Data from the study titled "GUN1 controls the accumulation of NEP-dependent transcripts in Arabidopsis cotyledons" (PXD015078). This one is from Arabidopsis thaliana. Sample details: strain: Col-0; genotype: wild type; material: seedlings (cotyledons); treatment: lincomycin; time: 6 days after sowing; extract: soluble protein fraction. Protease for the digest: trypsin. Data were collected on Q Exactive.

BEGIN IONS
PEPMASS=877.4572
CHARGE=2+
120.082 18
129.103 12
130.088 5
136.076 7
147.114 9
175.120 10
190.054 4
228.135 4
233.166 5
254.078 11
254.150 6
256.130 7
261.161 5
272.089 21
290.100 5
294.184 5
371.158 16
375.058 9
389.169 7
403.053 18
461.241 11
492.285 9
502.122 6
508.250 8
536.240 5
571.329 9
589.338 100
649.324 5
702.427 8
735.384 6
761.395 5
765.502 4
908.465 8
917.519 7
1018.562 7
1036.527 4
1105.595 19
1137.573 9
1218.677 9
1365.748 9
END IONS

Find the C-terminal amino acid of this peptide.
Lysine, symbol K.

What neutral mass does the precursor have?
First m/z − 1.00728, then × 2: 1752.900 Da.

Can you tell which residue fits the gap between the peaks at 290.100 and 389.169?
Observed 99.069, residue mass 99.068, matched to valine (V).

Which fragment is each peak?
147.114: y1 +K
294.184: y2 +F
492.285: y4 +PT
589.338: y5 +P
702.427: y6 +L
917.519: y8 +SQ
1018.562: y9 +T
1105.595: y10 +S
1218.677: y11 +L
1365.748: y12 +F
290.100: b3 +DSS
389.169: b4 +V
536.240: b5 +F
649.324: b6 +L
129.103: y1-H2O
130.088: y1-NH3
571.329: y5-H2O
272.089: b3-H2O
371.158: b4-H2O
233.166: int FL-CO
261.161: int FL
120.082: imm F

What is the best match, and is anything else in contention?
DSSVFLSTSQLPPTFK
Estimated confidence: 99%

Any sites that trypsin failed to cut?
Zero.